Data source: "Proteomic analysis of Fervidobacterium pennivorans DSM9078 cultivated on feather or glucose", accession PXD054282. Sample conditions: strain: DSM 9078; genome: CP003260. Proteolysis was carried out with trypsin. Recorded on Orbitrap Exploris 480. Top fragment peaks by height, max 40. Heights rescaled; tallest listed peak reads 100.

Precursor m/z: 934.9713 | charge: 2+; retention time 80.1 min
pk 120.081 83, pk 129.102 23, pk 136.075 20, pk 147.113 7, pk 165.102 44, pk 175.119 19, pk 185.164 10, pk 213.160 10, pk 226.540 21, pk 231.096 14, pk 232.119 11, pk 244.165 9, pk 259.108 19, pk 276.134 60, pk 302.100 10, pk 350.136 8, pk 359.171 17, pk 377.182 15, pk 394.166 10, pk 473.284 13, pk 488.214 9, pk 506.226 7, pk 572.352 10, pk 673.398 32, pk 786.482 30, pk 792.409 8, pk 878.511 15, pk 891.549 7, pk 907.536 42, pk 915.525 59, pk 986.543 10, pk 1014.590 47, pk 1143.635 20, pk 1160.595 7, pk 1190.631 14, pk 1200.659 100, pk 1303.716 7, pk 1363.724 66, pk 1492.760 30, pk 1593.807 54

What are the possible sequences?
FQTEYGEVEITVNAIR - 99%

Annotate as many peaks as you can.
120.08: immonium F; 136.08: immonium Y; 175.12: y1+; 231.10: internal-TE; 259.11: b2-NH3+; 276.13: b2+; 350.14: internal-EYG; 359.17: b3-H2O+; 377.18: b3+; 473.28: y4+; 488.21: b4-H2O+; 506.23: b4+; 572.35: y5+; 673.40: y6+; 786.48: y7+; 915.53: y8+; 1014.59: y9+; 1143.64: y10+; 1200.66: y11+; 1363.72: y12+; 1492.76: y13+; 1593.81: y14+

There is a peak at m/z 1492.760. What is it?
The identity of the m/z 1492.760 peak is y13+: the last 13 residues (EYGEVEITVNAIR), charge 1+.

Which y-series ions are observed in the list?
y1, y4, y5, y6, y7, y8, y9, y10, y11, y12, y13 and y14.